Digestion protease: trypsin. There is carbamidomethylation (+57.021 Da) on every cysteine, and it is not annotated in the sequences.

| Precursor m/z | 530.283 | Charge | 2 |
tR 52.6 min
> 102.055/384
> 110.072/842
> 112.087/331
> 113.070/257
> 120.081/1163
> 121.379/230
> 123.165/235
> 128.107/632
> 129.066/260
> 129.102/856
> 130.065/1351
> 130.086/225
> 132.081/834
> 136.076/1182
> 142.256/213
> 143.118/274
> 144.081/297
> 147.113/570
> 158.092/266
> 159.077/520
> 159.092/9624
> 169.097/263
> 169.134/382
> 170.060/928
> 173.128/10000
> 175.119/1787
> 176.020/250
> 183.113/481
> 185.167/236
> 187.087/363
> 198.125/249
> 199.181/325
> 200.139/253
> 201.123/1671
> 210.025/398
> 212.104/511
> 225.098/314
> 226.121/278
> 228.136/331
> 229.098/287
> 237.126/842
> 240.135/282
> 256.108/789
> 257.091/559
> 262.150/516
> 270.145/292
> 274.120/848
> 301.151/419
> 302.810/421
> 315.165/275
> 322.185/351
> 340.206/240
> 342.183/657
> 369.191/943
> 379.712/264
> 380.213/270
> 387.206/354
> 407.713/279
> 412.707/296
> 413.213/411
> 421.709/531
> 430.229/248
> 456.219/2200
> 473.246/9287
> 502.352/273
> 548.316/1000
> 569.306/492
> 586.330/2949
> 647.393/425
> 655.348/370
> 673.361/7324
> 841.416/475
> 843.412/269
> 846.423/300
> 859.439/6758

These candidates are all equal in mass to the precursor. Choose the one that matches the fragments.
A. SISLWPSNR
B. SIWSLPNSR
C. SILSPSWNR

Final answer: B, SIWSLPNSR. Count the b and y ions that match: 6 for A, 10 for B and 4 for C.

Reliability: almost certain
Matched peaks: 112.09: imm R-NH3, 158.09: y1-NH3, 159.09: imm W, 173.13: a2, 175.12: y1, 183.11: b2-H2O, 201.12: b2, 212.10: internal-PN, 237.13: y4(2+), 256.11: internal-WS-H2O, 262.15: y2, 274.12: internal-WS, 369.19: b3-H2O, 387.21: b3, 421.71: y7-NH3(2+), 430.23: y7(2+), 456.22: b4-H2O, 473.25: y4, 569.31: b5-H2O, 586.33: y5, 655.35: y6-H2O, 673.36: y6, 859.44: y7